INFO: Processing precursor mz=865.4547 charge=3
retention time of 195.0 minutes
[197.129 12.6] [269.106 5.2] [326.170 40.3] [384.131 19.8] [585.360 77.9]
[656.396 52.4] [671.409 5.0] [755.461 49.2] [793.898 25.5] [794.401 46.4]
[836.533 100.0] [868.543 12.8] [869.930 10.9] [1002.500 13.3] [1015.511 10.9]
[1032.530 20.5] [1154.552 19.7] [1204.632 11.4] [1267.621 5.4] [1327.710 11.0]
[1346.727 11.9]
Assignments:
585.360,y5
656.396,y6 +A
755.461,y7 +V
868.543,y8 +L
1327.710,y13
1154.552,b10
1267.621,b11 +I
197.129,int(PV)
326.170,int(PVE)
Matches:
  FKTVMGEDVFIGSNNSLVAPVEIK	0.90
Elemental formula: C117H188N28O36S | Calculated monoisotopic mass: 2593.3462 Da | Matched intensity: 50% | Bond coverage: 6 of 23 | Source protein: Bifunctional protein GlmU (glmU, Q88BX6) | Protein positions: 390-413 | Species: Pseudomonas putida | Residues the ladder does not order: F1-F10, G12-S16, P20-K24

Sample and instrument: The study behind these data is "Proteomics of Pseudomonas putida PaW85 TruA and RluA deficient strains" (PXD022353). Derived from Pseudomonas putida KT2440. Experimental condition: strain: PaW85 (KT2440 isogenic); material: whole cells; genotype: truA deletion; medium: M9 glucose + casamino acids; time: mid-log phase. Digestion was done with trypsin. Data acquired on LTQ Orbitrap XL.